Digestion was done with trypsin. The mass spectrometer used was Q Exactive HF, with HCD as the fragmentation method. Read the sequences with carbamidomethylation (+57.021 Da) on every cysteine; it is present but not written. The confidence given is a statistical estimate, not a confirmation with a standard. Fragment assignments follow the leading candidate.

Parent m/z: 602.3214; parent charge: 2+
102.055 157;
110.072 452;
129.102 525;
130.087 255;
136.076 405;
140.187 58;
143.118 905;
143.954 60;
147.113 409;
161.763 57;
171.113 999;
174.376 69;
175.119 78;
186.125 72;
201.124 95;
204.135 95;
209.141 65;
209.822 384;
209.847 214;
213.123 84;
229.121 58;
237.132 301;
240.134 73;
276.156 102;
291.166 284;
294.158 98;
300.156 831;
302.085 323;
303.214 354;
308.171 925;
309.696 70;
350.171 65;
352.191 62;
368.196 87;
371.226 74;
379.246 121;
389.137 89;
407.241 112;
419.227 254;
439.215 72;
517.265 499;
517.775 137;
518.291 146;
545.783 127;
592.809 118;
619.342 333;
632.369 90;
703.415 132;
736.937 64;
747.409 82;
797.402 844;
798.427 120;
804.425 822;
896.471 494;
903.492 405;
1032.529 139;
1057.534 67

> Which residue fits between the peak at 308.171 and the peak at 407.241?
Observed difference: 99.070. Matching residue: valine (V). Residue mass: 99.068.

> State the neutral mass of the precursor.
1202.628 Da = 2 × (m/z − 1.00728).

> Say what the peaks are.
102.055 (Imm-E) | 110.072 (Imm-H) | 129.102 (y_1-18) | 130.087 (y_1-17) | 136.076 (Imm-Y) | 143.118 (a_2) | 147.113 (y_1) | 171.113 (b_2) | 201.124 (internal SI) | 209.141 (internal HV-28) | 237.132 (internal HV) | 276.156 (y_2) | 294.158 (internal GHV) | 308.171 (b_3) | 379.246 (a_4) | 407.241 (b_4) | 439.215 (y_3) | 517.265 (y_9^2) | 545.783 (y_10^2) | 747.409 (b_8-18) | 797.402 (y_7) | 896.471 (y_8) | 1057.534 (b_10)

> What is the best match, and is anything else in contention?
LGHVGSITYEK
Reliability: near certain, 99%
Further peaks fit a co-eluting peptide: GLEVGQTVQSGK (2+, m/z 601.82): 204.135 (y_2) | 291.166 (y_3) | 300.156 (b_3) | 419.227 (y_4) | 518.291 (y_5) | 619.342 (y_6) | 804.425 (y_8) | 903.492 (y_9) | 1032.529 (y_10)